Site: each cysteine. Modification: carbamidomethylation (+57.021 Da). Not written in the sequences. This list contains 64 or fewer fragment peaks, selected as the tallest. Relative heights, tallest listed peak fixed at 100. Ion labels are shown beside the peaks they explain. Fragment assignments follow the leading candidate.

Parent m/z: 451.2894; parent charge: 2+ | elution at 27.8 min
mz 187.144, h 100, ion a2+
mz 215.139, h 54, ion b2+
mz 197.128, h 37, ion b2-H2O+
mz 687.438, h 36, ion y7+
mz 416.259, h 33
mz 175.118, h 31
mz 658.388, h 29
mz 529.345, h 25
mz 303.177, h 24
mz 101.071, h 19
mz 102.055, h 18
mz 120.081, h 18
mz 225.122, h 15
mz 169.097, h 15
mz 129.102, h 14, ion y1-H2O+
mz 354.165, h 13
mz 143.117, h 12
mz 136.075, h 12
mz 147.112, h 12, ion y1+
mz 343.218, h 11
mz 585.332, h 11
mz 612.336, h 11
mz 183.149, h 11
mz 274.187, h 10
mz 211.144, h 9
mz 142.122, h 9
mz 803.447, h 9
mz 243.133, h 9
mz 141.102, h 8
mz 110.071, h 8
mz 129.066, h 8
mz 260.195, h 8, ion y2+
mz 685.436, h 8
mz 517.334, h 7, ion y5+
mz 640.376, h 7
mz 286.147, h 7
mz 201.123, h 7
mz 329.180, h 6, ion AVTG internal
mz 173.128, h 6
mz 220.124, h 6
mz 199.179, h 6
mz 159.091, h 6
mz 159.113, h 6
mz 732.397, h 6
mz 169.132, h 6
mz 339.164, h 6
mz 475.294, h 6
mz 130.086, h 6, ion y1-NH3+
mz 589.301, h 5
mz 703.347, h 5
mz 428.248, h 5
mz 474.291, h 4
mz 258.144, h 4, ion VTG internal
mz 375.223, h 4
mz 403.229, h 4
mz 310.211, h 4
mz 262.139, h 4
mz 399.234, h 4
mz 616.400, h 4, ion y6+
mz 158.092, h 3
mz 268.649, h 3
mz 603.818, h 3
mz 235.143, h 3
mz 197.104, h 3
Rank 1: TIAVTGVLK
Assignment confidence: almost certain, 98%
Mods: none | Molecular formula: C41H76N10O12 | Monoisotopic mass: 900.5644 Da | Precursor error: -0.2 ppm | Explained intensity: 36% | Backbone bonds with an ion: 5 of 8 | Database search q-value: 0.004 | Neutral mass: 900.564 Da

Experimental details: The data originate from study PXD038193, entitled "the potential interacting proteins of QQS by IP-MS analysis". The sample comes from Arabidopsis thaliana. The study looks for proteins that interact with QQS in Arabidopsis anthers at flower stages 12-15. Anthers from plants overexpressing tagged QQS (35S:QQS-Flag or 35S:QQS-GFP) and from wild type were immunoprecipitated with anti-FLAG or anti-GFP and analysed by MS. Wild type serves as the background control for each tag. Conditions of this sample: material: anthers; time: flower stage 12-15; genotype: wild type; extract: anti-FLAG immunoprecipitation. Enzyme used for proteolysis: trypsin. MS instrument: LTQ | fragmentation: HCD.